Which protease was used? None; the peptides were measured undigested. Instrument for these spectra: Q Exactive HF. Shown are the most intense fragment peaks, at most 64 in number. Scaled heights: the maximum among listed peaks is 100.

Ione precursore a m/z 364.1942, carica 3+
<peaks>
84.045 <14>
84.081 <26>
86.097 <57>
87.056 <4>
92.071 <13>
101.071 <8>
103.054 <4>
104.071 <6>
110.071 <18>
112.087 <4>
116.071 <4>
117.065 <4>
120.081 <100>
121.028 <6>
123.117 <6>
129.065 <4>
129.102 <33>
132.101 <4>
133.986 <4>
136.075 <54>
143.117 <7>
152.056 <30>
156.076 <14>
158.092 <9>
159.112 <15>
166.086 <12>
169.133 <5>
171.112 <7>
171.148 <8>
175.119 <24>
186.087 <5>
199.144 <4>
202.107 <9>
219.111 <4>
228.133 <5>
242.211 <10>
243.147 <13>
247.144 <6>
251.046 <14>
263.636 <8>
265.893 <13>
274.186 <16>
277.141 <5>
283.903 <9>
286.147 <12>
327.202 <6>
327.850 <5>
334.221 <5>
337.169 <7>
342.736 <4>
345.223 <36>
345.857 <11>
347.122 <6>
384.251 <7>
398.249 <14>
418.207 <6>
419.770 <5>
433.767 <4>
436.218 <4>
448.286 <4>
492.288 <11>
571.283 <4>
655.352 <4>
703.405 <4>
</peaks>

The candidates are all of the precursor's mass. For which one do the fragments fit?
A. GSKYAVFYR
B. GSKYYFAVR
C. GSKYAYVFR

Selected: B, GSKYYFAVR. A count of matched b and y ions gives 3 for A, 6 for B and 3 for C.

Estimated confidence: 0.99
Explained peaks:
mz,ion
120.081,F immonium
136.075,Y immonium
345.223,y_3
84.081,K-NH3 immonium
175.119,y_1
274.186,y_2
492.288,y_4
158.092,y_1-NH3
418.207,b_4-H2O
436.218,b_4
112.087,R-NH3 immonium
117.065,a_2
655.352,y_5